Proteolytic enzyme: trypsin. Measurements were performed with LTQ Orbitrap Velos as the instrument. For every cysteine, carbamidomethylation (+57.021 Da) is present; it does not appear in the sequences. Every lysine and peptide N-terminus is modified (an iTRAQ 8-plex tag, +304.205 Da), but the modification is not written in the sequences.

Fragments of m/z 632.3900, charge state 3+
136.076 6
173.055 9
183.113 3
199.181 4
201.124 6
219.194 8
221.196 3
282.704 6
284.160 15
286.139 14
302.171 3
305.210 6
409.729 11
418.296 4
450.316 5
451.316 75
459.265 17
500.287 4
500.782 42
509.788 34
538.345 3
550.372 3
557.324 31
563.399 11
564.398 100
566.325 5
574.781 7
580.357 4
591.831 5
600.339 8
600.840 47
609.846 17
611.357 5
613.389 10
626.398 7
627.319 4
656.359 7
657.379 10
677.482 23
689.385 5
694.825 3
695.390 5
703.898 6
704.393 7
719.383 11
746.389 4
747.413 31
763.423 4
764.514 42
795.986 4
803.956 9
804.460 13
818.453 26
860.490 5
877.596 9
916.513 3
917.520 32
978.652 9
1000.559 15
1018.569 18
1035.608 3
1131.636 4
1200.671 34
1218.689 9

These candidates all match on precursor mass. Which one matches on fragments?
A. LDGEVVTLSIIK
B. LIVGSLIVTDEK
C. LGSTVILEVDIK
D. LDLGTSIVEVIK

Select A (LDGEVVTLSIIK).

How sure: very strong, 99%
Explained peaks: 451.316 [y1]; 564.398 [y2]; 282.704 [y2++]; 677.482 [y3]; 764.514 [y4]; 877.596 [y5]; 978.652 [y6]; 418.296 [b1]; 719.383 [b4]; 818.453 [b5]; 917.520 [b6]; 1018.569 [b7]; 1218.689 [b9]; 1000.559 [b7-H2O]; 1200.671 [b9-H2O]; 173.055 [int. DG]; 183.113 [int. VT-H2O]; 201.124 [int. VT]; 284.160 [int. TLS-H2O]; 286.139 [int. GEV]; 302.171 [int. TLS]; 305.210 [whole tag]